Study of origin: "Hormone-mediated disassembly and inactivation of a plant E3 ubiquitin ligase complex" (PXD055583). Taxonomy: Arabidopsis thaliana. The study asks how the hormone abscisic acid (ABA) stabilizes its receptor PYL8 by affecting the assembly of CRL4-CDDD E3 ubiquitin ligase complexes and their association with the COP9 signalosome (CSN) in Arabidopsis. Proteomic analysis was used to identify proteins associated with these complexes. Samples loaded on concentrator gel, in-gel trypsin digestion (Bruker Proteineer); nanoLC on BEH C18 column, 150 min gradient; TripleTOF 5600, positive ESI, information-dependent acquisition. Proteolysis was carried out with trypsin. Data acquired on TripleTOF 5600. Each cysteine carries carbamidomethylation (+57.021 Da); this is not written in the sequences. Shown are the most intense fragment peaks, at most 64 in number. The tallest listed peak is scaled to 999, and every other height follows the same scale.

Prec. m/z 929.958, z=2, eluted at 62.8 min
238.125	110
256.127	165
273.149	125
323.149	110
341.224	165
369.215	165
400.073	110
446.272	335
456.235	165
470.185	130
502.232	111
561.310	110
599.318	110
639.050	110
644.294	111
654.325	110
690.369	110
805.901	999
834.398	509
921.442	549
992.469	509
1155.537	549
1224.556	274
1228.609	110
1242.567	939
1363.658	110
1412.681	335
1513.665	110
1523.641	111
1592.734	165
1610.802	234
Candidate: FTPTGLSYASGSEDGTIR (secure)
Chemical formula: C80H123N21O30 | Theoretical neutral mass: 1857.8745 Da | Cleavages seen: 9 of 17 | Order not fixed by the main ion series: F1-T2, P3-T4, G5-L6, G11-E13, G15-R18
Peak labels: 369.22 internal-PTGL, 446.27 y4, 561.31 y5, 599.32 b6-H2O, 805.90 y16++, 834.40 y8, 921.44 y9, 992.47 y10, 1155.54 y11, 1224.56 y12-H2O, 1242.57 y12, 1412.68 y14, 1592.73 y16-H2O, 1610.80 y16